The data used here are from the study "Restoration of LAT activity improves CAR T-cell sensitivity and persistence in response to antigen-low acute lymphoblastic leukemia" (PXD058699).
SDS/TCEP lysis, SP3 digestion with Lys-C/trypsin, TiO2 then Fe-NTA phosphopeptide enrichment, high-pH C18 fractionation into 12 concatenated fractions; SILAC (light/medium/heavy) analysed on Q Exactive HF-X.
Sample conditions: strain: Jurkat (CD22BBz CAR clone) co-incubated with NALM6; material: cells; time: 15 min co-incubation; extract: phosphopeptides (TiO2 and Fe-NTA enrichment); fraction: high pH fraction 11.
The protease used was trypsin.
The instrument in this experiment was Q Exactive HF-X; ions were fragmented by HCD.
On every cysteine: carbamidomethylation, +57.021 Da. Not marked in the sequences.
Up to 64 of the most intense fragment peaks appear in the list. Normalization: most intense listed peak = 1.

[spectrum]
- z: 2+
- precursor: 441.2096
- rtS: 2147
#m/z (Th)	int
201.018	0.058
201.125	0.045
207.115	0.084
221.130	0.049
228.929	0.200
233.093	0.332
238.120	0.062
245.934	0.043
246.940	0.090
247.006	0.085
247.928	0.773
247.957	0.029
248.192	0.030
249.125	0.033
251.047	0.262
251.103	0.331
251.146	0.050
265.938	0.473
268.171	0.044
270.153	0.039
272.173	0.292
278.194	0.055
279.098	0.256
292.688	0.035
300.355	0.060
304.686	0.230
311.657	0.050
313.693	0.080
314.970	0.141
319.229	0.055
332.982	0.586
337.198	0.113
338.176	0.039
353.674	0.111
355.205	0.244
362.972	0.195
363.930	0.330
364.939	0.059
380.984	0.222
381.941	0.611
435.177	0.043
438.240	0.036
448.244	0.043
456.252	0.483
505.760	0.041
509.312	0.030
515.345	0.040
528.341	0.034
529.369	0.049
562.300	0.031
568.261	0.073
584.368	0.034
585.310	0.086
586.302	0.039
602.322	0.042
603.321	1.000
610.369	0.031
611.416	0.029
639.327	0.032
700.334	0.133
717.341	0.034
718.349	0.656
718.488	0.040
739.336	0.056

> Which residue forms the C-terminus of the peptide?
R = arginine.

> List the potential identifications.
YDFTSSR[Label:13C(6)] (0.99)

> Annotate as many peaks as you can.
a2 at 251.103, y2-NH3 at 251.146, y2 at 268.171, b2 at 279.098, y3-H2O at 337.198, y3-NH3 at 338.176, y3 at 355.205, y4-H2O at 438.240, y4 at 456.252, y5-H2O at 585.310, y5 at 603.321, y6-H2O at 700.334, y6 at 718.349